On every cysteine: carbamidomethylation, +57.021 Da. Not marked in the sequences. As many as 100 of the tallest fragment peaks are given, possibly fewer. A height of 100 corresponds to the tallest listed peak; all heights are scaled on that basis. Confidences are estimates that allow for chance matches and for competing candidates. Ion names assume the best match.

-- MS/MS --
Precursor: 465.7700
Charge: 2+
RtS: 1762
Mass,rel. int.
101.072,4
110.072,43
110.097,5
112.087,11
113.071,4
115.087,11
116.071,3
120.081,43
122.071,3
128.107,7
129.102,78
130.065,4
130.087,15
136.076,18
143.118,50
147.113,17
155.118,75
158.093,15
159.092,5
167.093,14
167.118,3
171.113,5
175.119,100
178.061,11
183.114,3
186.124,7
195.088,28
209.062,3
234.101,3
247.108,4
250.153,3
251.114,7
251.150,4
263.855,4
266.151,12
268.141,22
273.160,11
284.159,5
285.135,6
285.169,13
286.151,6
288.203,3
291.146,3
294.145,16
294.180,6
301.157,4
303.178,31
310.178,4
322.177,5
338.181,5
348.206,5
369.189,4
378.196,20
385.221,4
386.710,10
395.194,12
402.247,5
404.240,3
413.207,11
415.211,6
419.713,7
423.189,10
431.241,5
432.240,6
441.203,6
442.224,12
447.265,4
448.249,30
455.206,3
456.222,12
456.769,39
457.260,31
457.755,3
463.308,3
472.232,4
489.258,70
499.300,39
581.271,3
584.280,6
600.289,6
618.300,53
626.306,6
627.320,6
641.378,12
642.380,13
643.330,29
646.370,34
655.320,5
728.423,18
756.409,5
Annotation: 175.119 y1, 288.203 y2, 402.247 y3, 499.300 y4, 250.153 y4++, 646.370 y5, 285.169 b2, 432.240 b3, 643.330 b5, 756.409 b6, 158.093 y1-NH3, 385.221 y3-NH3, 268.141 b2-NH3, 415.211 b3-NH3, 626.306 b5-NH3, 101.072 a1, 404.240 a3, 728.423 a6, 456.769 parent-H2O++, 457.260 parent-NH3++, 112.087 immonium R-NH3, 120.081 immonium F
Peptide: QRFPNIR, high
Formula: C41H67N15O10
Calculated monoisotopic mass: 929.5195 Da
Explained intensity: 33%
Cleavages seen: 5 of 6
Protein: Peroxisomal sarcosine oxidase (PIPOX, Q9P0Z9)
Location: 127-133
Organism: Homo sapiens
Precursor neutral mass: 929.525 Da

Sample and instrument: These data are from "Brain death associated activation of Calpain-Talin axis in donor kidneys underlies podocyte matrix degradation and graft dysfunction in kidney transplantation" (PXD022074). The sample was sourced from Homo sapiens. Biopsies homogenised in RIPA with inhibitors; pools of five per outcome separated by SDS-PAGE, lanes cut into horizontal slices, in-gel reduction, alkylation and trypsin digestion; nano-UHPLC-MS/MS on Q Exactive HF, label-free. The sample: run type: fraction series; material: kidney cortex biopsy, pooled; fraction: gel slice 15. Digested with trypsin. The instrument used was Q Exactive HF.